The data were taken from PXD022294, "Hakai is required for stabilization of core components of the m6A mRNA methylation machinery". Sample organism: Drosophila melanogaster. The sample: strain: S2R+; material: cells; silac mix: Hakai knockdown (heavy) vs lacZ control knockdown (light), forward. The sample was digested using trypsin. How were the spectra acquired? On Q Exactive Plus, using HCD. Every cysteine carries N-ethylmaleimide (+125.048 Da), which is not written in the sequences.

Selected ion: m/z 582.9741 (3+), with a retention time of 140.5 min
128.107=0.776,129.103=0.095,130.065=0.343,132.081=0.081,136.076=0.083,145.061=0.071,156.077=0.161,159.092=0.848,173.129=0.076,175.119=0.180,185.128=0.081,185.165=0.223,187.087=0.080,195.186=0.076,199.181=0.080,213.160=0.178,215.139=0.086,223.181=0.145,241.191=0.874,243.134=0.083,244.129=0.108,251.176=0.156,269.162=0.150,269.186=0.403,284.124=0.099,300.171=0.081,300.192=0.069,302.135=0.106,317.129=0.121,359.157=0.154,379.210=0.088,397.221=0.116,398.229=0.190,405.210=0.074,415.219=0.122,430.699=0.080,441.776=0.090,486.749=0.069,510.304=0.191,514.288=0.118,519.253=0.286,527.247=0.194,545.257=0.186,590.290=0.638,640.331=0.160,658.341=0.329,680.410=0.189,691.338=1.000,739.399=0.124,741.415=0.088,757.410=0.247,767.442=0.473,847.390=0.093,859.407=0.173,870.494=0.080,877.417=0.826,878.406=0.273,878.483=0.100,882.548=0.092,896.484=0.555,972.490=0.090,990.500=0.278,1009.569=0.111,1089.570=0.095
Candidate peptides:
* SGVDSVIVLWTANTER (0.99)
PTMs: none | Formula: C76H123N21O26 | Monoisotopic mass: 1745.8948 Da | Precursor mass error: +3.2 ppm | Intensity explained: 52% | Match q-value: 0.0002 | Source protein: Inositol-3-phosphate synthase (Inos, O97477) | Precursor neutral mass: 1745.900 Da | Order not fixed by the main ion series: S1-G2, S5-V6, T14-E15
Assigned peaks: y6 (691.338); imm W (159.092); y7 (877.417); y5 (590.290); b7 (658.341); y4 (519.253); y8 (990.500); b8 (757.410); int(VI-CO) (185.165); b6-H2O (527.247); b6 (545.257); y1 (175.119); int(VI) (213.160); y7-H2O (859.407); b7-H2O (640.331); b4 (359.157); b8-H2O (739.399); int(DSVI) (415.219); b3 (244.129); int(VDS) (302.135); int(VDS-H2O) (284.124); y9 (1089.570); y8-H2O (972.490); int(LW) (300.171); b9 (870.494); y7-NH3(2+) (430.699); y3 (405.210); b2 (145.061); y8-H2O(2+) (486.749); int(SVI) (300.192)